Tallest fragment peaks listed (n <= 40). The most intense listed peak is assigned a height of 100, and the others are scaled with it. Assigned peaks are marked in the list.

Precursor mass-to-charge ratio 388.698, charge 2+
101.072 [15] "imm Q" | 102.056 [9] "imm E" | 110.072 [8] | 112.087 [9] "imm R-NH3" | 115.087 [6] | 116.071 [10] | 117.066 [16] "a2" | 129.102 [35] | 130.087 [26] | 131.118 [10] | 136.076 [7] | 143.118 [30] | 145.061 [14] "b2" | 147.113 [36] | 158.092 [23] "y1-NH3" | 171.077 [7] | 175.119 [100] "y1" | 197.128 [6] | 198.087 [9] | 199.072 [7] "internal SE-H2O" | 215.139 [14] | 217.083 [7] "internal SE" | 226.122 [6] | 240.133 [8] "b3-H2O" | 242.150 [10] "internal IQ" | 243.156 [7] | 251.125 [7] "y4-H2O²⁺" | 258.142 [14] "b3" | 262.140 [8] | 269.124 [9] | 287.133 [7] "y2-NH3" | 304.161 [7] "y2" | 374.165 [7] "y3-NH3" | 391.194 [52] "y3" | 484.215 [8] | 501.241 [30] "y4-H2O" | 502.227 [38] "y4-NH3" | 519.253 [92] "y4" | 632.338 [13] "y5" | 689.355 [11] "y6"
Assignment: SGIQSER - 0.99
Modified residues: none
Chemical formula: C30H53N11O13
Theoretical neutral mass: 775.3824 Da
Share of listed intensity explained: 67%
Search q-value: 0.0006
Measured neutral mass: 775.381 Da
Residues whose order the peaks leave open: none

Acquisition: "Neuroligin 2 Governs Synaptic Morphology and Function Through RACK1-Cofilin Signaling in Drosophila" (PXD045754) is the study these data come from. Species of origin: Drosophila melanogaster. Recorded for this sample: extract: affinity pull-down. Cleaved with trypsin. Fragment spectra were generated by HCD and measured on Q Exactive.